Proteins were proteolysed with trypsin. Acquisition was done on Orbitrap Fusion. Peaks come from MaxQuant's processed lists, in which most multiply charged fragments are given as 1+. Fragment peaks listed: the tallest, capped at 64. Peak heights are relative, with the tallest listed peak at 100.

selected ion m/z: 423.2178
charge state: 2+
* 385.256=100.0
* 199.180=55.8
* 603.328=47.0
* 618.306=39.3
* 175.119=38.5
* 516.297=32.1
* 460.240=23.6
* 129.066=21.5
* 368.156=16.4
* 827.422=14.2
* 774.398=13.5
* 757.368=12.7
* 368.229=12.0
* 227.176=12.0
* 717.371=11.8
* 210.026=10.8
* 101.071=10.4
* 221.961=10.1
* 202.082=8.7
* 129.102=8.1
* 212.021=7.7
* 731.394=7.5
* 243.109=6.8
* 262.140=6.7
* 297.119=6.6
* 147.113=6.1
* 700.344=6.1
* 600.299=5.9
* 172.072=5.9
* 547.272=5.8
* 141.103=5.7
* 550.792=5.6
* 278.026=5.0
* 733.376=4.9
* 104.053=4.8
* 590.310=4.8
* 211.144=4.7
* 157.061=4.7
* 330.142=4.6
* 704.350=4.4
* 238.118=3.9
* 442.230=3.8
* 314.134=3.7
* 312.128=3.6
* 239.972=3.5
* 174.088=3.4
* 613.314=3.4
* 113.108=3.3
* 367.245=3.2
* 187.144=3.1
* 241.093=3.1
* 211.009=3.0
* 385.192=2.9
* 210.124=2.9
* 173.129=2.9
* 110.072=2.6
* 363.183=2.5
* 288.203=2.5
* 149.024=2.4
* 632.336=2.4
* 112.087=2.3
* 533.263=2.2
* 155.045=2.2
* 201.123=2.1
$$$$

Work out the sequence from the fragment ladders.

From precursor m/z 423.2178 and charge 2+, the neutral mass comes to 844.421 Da.

y ladder, read from the C-terminal end, beginning with water plus a proton (19.018):
y1 175.119: +156.101 = R
y2 288.203: +113.084 = L/I
y3 385.256: +97.053 = P
y4 516.297: +131.041 = M
y5 603.328: +87.031 = S
y6 717.371: +114.043 = N
y7 774.398: +57.027 = G
Remaining mass between the last y ion and MH+: 71.03 = A

b ladder as read from the N-terminus, with a proton (1.007) as the base:
b ion 129.066: +128.059 = a gap that may be Q, or A + G (this step gives no order)
b ion 243.109: +114.043 = N
b ion 330.142: +87.033 = S

The match is AGNSMPLR (calculated mass 844.423 Da). The masses do not tell L from I, so that choice is not read from the ladders.

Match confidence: confident, 99%
Interpreted peaks:
a2 101.071
immonium M 104.053
immonium R-NH3 112.087
b2 129.066
internal GN 172.072
internal NS-CO 174.088
y1 175.119
internal NS 202.082
internal PL 211.144
b3 243.109
y2 288.203
b4-H2O 312.128
b4 330.142
y3-H2O 367.245
y3-NH3 368.229
y3 385.256
y4 516.297
y5 603.328
y6-NH3 700.344
y6 717.371
y7-NH3 757.368
y7 774.398